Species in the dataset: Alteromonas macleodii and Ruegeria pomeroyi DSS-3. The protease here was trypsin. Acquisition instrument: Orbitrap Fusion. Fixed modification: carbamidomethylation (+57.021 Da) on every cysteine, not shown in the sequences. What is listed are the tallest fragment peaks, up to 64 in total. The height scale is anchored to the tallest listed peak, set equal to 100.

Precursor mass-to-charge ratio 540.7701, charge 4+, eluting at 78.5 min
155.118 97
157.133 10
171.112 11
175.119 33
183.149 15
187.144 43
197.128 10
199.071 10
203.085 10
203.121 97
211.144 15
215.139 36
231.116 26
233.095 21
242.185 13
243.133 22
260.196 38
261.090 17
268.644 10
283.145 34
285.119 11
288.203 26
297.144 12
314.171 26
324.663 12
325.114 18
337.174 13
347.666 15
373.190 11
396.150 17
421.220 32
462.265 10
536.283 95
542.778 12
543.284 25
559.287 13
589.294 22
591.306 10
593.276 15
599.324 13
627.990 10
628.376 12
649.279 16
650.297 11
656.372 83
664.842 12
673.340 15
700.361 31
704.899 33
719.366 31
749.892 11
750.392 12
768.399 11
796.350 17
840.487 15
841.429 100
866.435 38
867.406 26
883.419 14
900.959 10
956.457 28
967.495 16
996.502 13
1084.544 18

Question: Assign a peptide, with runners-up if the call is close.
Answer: VMESGSAVAMLKDPAHPYTR
Probability: 99%
Also possible: none in contention

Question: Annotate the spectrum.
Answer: 175.119 -> y1 | 203.121 -> a2 | 231.116 -> b2 | 268.644 -> y4^2+ | 337.174 -> y5^2+ | 373.190 -> internal-AVAM | 421.220 -> y7^2+ | 536.283 -> y4 | 542.778 -> y9^2+ | 599.324 -> y10^2+ | 664.842 -> y11^2+ | 673.340 -> y5 | 700.361 -> y12^2+ | 749.892 -> y13^2+ | 750.392 -> y13^2+ M+1 | 841.429 -> y7 | 900.959 -> y17^2+ | 956.457 -> y8 | 1084.544 -> y9

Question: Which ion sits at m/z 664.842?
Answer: Identity of m/z 664.842: y11^2+ - the last 11 residues (MLKDPAHPYTR), charge 2+.